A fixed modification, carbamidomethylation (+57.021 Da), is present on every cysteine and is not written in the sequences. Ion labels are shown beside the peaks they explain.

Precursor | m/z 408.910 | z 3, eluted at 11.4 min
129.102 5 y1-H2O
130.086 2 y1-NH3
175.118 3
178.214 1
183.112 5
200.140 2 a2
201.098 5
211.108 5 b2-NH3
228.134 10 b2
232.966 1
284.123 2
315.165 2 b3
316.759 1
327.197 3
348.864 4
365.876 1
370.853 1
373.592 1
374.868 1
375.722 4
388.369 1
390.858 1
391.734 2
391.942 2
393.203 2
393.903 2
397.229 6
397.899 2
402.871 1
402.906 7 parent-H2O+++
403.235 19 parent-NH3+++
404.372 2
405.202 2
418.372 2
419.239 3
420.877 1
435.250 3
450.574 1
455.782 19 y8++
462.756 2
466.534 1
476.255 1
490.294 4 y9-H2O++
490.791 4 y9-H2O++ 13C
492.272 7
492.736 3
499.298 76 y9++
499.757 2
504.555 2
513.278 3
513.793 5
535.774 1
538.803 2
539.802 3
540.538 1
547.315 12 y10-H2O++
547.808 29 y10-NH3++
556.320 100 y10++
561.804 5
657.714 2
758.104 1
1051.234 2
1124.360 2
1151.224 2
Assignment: LNSPGTRRPVK
Confidence: 90%
Mods: none; Matched intensity: 72%; Observed mass: 1223.708 Da; Order not fixed by the main ion series: P4-K11

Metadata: The sample: run type: standard. Fragment ions were generated by HCD. The peptides are synthetic standards.